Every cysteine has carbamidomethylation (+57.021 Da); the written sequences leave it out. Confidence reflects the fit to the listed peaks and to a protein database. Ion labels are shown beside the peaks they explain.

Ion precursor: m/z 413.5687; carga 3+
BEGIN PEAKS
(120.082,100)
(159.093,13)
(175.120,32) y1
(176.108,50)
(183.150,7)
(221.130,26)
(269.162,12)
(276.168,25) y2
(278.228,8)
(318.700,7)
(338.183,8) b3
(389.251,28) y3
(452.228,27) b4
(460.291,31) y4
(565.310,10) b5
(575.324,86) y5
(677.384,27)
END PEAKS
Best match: SLHNLVDALTR, probability 99%
Modifications: none
Precursor error: +5.1 ppm
Share of listed intensity explained: 50%
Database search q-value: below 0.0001
Neutral mass: 1237.684 Da
Order not fixed by the main ion series: S1-H3

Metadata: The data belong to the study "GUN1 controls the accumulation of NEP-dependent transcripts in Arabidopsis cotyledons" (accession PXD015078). This one is from Arabidopsis thaliana. Conditions of this sample: strain: Col-0; genotype: wild type; material: seedlings (cotyledons); treatment: lincomycin; time: 6 days after sowing; extract: soluble protein fraction. enzyme=trypsin. The spectra were recorded on Q Exactive.